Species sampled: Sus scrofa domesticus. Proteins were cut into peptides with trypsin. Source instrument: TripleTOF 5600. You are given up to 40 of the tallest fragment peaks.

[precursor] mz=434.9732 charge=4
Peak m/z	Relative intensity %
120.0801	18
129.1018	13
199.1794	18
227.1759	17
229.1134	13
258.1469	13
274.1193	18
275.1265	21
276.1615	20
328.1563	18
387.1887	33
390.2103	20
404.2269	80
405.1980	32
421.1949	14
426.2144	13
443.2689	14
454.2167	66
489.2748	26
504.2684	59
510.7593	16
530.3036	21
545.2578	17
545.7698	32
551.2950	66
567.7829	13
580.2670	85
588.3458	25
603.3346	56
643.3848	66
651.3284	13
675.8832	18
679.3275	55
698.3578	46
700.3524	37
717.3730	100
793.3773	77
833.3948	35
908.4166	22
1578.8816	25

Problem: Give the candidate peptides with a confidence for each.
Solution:
1) HHAAYVNNLNVVEEK [0.99]

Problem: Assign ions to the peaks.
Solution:
- 129.1018: y1-H2O+
- 258.1469: y2-H2O+
- 275.1265: b2+
- 328.1563: b3-H2O+
- 387.1887: y3-H2O+
- 405.1980: y3+
- 454.2167: b8++
- 504.2684: y4+
- 510.7593: b9++
- 567.7829: b10++
- 580.2670: b5+
- 603.3346: y5+
- 679.3275: b6+
- 700.3524: y6-NH3+
- 717.3730: y6+
- 793.3773: b7+

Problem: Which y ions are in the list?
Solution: y3, y4, y5 and y6.